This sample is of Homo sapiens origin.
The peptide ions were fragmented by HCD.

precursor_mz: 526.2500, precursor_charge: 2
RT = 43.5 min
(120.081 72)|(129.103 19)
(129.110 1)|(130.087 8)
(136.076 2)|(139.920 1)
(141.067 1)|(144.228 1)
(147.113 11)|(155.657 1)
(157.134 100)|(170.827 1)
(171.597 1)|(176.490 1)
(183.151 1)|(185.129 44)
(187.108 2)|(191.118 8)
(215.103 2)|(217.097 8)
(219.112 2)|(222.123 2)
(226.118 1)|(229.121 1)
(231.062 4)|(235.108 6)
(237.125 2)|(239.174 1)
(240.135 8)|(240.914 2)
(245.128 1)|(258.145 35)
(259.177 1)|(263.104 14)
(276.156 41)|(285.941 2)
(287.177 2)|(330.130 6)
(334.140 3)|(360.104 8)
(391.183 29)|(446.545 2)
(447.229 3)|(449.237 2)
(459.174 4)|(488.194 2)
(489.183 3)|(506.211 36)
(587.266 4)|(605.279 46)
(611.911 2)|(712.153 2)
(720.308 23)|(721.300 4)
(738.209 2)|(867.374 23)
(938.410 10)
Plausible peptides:
- LAFDVN[Deamidated]DEK	99%
Chemical formula: C46H70N10O18; Monoisotopic mass: 1050.4870 Da; Intensity explained: 90%; From protein: Alpha-1-acid glycoprotein 1 (ORM1, P02763); Species: Homo sapiens; Order not shown by the fragments: none
Interpreted peaks: 147.113 is y1+, 276.156 is y2+, 391.183 is y3+, 506.211 is y4+, 605.279 is y5+, 720.308 is y6+, 867.374 is y7+, 938.410 is y8+, 185.129 is b2+, 447.229 is b4+, 129.103 is y1-H2O+, 130.087 is y1-NH3+, 258.145 is y2-H2O+, 489.183 is y4-NH3+, 587.266 is y5-H2O+, 157.134 is a2+, 187.108 is internal DV-CO, 191.118 is internal AF-CO, 215.103 is internal DV, 219.112 is internal AF, 231.062 is internal N[Deamidated]D, 235.108 is internal FD-CO, 263.104 is internal FD, 330.130 is internal DVN[Deamidated], 334.140 is internal AFD, 360.104 is internal N[Deamidated]DE, 459.174 is internal VN[Deamidated]DE, 120.081 is F immonium